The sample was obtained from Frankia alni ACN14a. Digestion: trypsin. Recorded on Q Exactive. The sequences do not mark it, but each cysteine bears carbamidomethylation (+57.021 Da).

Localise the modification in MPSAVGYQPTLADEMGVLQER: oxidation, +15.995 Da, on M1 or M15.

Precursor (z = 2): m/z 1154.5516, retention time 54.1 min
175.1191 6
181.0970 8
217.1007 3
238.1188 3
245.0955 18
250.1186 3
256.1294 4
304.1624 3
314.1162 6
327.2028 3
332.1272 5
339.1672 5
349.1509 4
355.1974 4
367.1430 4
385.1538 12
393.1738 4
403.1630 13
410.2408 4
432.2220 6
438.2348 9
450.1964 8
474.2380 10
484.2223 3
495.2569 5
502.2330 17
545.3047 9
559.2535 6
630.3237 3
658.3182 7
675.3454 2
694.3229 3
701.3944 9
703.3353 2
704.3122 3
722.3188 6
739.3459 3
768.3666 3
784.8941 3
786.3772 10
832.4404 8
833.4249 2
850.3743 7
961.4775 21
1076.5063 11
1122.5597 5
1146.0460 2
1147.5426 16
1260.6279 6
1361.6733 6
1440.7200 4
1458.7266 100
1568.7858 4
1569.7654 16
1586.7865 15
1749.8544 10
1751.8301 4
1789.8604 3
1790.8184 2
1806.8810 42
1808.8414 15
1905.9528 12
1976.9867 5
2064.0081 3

Assigned site M1: M[Oxidation]PSAVGYQPTLADEMGVLQER. ion(s): b2 at 245.0955, y13 at 1458.7266 and y16 at 1806.8810 | fits: M1 | does not fit: M15.

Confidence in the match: 0.99
Peak annotations:
- 175.1191: y1
- 181.0970: b2-CH4SO
- 217.1007: a2
- 238.1188: int. PSA-H2O
- 245.0955: b2
- 256.1294: int. PSA
- 304.1624: y2
- 314.1162: b3-H2O
- 332.1272: b3
- 339.1672: b4-CH4SO
- 349.1509: int. GYQ
- 355.1974: int. PSAV
- 385.1538: b4-H2O
- 403.1630: b4
- 432.2220: y3
- 438.2348: b5-CH4SO
- 474.2380: a5
- 484.2223: b5-H2O
- 495.2569: b6-CH4SO
- 502.2330: b5
- 545.3047: y4
- 559.2535: b6
- 658.3182: b7-CH4SO
- 694.3229: a7
- 701.3944: y6
- 704.3122: b7-H2O
- 722.3188: b7
- 784.8941: y14-H2O 2+
- 786.3772: b8-CH4SO
- 832.4404: y7
- 850.3743: b8
- 961.4775: y8
- 1076.5063: y9
- 1122.5597: p-CH4SO 2+
- 1146.0460: p-NH3 2+
- 1147.5426: y10
- 1260.6279: y11
- 1361.6733: y12
- 1440.7200: y13-H2O
- 1458.7266: y13
- 1568.7858: y14-H2O
- 1569.7654: y14-NH3
- 1586.7865: y14
- 1749.8544: y15
- 1806.8810: y16
- 1905.9528: y17
- 1976.9867: y18
- 2064.0081: y19